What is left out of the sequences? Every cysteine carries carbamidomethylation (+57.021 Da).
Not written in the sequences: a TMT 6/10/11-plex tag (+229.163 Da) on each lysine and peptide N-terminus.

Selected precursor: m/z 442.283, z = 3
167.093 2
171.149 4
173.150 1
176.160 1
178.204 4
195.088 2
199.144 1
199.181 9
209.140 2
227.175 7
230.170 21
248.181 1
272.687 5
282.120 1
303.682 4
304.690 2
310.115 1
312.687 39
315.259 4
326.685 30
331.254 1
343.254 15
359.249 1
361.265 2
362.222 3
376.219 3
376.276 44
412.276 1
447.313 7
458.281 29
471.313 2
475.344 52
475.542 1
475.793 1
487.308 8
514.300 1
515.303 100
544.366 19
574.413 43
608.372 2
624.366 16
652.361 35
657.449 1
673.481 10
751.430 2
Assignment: LN[Deamidated]GHVVVK
Match confidence: 99%
Chemical formula: C55[13C]8H107N13[15N]2O15
Calculated mass: 1323.8280 Da
Bonds covered: 7 of 7
Protein: Malectin (Mlec, Q6ZQI3)
Position in protein: 143-150
Protein's organism: Mus musculus
Order taken from the database: none
What each peak is:
167.093 2 int(GH-CO)
171.149 4 int(VV-CO)
173.150 1 ?
176.160 1 ?
178.204 4 ?
195.088 2 int(GH)
199.144 1 int(VV)
199.181 9 ?
209.140 2 ?
227.175 7 ?
230.170 21 whole tag
248.181 1 ?
272.687 5 ?
282.120 1 ?
303.682 4 ?
304.690 2 ?
310.115 1 int(N[Deamidated]GH)
312.687 39 ?
315.259 4 a1
326.685 30 b4++
331.254 1 ?
343.254 15 b1
359.249 1 y1-NH3
361.265 2 ?
362.222 3 ?
376.219 3 b5++
376.276 44 y1
412.276 1 ?
447.313 7 ?
458.281 29 b2
471.313 2 ?
475.344 52 y2
475.542 1 ?
475.793 1 ?
487.308 8 a3
514.300 1 ?
515.303 100 b3
544.366 19 ?
574.413 43 y3
608.372 2 ?
624.366 16 a4
652.361 35 b4
657.449 1 ?
673.481 10 y4
751.430 2 b5

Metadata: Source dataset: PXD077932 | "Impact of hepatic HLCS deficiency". Derived from Mus musculus. Experimental condition: run type: fraction series; material: liver; genotype: Hlcs floxed; time: 24 h fasted; tmt mix: eGFP-injected control and iCre-injected Hlcs liver knockout; fraction: 6. Cleavage enzyme: trypsin. Mass spectrometer: Orbitrap Fusion Lumos. Fragmentation method: HCD.